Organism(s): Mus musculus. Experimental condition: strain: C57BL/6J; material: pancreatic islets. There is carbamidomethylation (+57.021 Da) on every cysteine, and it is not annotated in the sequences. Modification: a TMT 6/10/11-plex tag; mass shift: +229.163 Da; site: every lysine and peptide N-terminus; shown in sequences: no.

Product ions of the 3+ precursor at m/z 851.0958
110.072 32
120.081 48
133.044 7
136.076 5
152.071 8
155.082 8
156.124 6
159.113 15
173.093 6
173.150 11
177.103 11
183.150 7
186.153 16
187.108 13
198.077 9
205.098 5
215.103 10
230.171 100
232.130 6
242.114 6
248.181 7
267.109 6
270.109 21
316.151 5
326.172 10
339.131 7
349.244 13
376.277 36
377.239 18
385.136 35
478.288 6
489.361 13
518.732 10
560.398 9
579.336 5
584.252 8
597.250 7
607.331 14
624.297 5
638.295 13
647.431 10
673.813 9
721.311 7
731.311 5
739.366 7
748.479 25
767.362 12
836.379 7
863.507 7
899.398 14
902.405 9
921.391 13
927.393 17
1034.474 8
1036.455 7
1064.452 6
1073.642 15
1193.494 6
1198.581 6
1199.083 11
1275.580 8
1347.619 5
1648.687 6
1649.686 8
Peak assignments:
intact tag 230.17
immonium F 120.08
y1 376.28
immonium H 110.07
y5 748.48
b1 377.24
b5 927.39
y8 1073.64
b3 607.33
a5 899.40
a1 349.24
y2 489.36
b4 767.36
y4 647.43
int PLN[Deamidated] 326.17
b12(2+) 902.41
y3 560.40
a4 739.37
a6 1036.46
b7(2+) 597.25
b11-NH3(2+) 836.38
immonium C(cam) 133.04
y6 863.51
b2 478.29
b6 1064.45
b7 1193.49
a3 579.34
b9-NH3(2+) 731.31
Match: FTECCHEERPLN[Deamidated]TSALK
Confidence in the match: 99%
Monoisotopic mass: 2550.2612 Da
Mass error: +1.7 ppm
Explained intensity: 58%
Backbone bonds with an ion: 14 of 16
Protein match: Torsin-1B (Tor1b, Q9ER41)
Position in protein: 53-69
Observed mass: 2550.266 Da
Residues the ladder does not order: E8-R9, P10-L11